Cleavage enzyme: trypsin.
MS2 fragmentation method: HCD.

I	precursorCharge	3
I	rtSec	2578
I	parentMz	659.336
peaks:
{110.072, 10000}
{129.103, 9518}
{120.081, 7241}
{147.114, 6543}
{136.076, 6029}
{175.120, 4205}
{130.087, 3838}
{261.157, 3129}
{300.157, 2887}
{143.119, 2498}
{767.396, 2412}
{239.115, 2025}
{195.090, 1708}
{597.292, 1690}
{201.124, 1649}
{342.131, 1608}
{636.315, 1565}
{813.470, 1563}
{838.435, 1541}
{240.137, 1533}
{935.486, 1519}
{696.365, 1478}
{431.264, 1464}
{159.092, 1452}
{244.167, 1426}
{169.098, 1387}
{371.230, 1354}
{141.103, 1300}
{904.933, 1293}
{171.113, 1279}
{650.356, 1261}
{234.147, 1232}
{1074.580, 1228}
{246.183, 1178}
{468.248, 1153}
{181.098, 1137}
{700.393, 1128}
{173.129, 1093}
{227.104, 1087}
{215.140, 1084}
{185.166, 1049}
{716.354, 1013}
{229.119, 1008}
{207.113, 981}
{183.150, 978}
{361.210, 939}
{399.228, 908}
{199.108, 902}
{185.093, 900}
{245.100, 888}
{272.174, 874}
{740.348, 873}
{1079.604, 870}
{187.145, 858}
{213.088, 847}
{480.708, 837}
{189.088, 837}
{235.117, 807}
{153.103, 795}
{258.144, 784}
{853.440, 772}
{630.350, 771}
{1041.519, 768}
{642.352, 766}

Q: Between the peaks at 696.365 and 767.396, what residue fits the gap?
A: Gap of 71.031 observed, consistent with residue mass 71.037 for alanine (A).

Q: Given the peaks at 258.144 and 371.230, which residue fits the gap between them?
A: Difference 113.086, in line with leucine or isoleucine (L/I) (residue mass 113.084).

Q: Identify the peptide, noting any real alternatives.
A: EKITIDPEDPAAVSEYAK, probability 0.99

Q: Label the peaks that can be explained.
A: 129.103 -> y1-H2O, 130.087 -> y1-NH3, 136.076 -> imm(Y), 147.114 -> y1, 201.124 -> y2-NH3, 240.137 -> b2-H2O, 258.144 -> b2, 342.131 -> internal DPE, 371.230 -> b3, 399.228 -> b7++, 468.248 -> y9++, 597.292 -> y5, 696.365 -> y6, 700.393 -> b6, 767.396 -> y7, 838.435 -> y8, 935.486 -> y9, 1041.519 -> b9

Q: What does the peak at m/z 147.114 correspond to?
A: The ion at m/z 147.114 is y1, corresponding to the last residue (K), charge 1+.

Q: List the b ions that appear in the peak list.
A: b2, b3, b6, b7 and b9.